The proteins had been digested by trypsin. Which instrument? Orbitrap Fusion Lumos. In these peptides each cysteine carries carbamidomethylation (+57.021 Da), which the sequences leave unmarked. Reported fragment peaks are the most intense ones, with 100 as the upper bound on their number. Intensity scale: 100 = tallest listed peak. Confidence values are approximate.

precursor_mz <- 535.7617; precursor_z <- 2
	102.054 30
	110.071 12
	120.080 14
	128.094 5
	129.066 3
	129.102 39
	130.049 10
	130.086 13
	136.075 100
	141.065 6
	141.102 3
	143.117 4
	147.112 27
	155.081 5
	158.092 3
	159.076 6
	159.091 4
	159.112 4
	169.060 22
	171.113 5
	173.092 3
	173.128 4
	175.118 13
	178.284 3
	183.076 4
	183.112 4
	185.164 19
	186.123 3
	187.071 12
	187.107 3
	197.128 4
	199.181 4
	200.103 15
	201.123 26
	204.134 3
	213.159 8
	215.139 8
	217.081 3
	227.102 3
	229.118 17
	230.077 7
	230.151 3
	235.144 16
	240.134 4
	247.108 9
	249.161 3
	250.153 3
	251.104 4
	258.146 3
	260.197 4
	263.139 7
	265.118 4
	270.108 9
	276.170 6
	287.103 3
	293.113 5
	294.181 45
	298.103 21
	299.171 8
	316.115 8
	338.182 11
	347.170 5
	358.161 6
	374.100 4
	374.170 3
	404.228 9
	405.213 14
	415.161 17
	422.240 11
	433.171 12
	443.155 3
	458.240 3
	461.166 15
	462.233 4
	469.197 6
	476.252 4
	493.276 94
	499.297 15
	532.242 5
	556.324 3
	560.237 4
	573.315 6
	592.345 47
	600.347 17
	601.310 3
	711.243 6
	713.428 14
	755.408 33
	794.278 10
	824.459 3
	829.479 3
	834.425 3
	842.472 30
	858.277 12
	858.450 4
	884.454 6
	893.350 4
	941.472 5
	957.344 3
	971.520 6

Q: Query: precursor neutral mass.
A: Evaluating 2 × (m/z − 1.00728) gives 1069.509 Da.

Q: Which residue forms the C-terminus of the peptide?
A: Lysine (K)

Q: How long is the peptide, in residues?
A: Residue count: 9.

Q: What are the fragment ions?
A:
147.112 y1 +K
294.181 y2 +F
422.240 y3 +Q
493.276 y4 +A
592.345 y5 +V
755.408 y6 +Y
884.454 y7 +E
941.472 y8 +G
187.071 b2 +EG
316.115 b3 +E
129.102 y1-H2O
130.086 y1-NH3
276.170 y2-H2O
404.228 y3-H2O
405.213 y3-NH3
476.252 y4-NH3
462.233 y8-H2O++
169.060 b2-H2O
298.103 b3-H2O
461.166 b4-H2O
560.237 b5-H2O
102.054 a1
159.076 a2
143.117 internal VA-CO
171.113 internal VA
200.103 internal AQ
235.144 internal YV-CO
263.139 internal YV
265.118 internal EY-CO
293.113 internal EY
299.171 internal VAQ
347.170 internal AQF
120.080 immonium F
136.075 immonium Y

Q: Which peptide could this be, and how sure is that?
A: EGEYVAQFK (confident)

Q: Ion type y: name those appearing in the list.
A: y1, y2, y3, y4, y5, y6, y7 and y8.